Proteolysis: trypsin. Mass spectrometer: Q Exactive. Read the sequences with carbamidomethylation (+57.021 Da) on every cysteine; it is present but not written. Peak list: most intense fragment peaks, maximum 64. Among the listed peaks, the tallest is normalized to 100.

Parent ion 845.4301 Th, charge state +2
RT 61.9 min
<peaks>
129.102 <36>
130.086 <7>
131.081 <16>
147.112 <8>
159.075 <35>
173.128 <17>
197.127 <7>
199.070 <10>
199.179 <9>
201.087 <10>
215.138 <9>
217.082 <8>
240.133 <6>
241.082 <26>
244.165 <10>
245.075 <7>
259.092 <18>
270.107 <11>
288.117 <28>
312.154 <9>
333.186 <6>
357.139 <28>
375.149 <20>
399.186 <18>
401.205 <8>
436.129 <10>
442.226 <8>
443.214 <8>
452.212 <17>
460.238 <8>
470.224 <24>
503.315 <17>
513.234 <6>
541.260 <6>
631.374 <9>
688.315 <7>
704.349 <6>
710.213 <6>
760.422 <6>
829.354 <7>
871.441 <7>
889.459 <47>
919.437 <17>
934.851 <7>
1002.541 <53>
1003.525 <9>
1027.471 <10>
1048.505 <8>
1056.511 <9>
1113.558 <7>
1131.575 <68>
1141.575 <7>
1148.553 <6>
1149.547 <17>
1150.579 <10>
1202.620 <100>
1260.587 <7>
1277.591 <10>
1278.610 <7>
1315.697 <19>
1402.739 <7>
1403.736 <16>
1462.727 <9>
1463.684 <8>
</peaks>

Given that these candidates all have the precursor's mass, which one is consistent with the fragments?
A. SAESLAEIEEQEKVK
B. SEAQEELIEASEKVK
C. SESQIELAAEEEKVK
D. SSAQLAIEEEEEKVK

A, SAESLAEIEEQEKVK. b and y ions with a match: 14 for A, 5 for B, 3 for C and 2 for D.

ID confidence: 99%
Fragment assignments: y1 147.112; y4 503.315; y5 631.374; y6 760.422; y7 889.459; y8 1002.541; y9 1131.575; y10 1202.620; y11 1315.697; y12 1402.739; b2 159.075; b3 288.117; b4 375.149; b7 688.315; y1-H2O 129.102; y1-NH3 130.086; y7-H2O 871.441; b3-H2O 270.107; b4-H2O 357.139; b5-H2O 470.224; b6-H2O 541.260; a2 131.081; internal ES-H2O 199.070; internal AE 201.087; internal ES 217.082; internal EE-H2O 241.082; internal EE 259.092; internal AEIE 443.214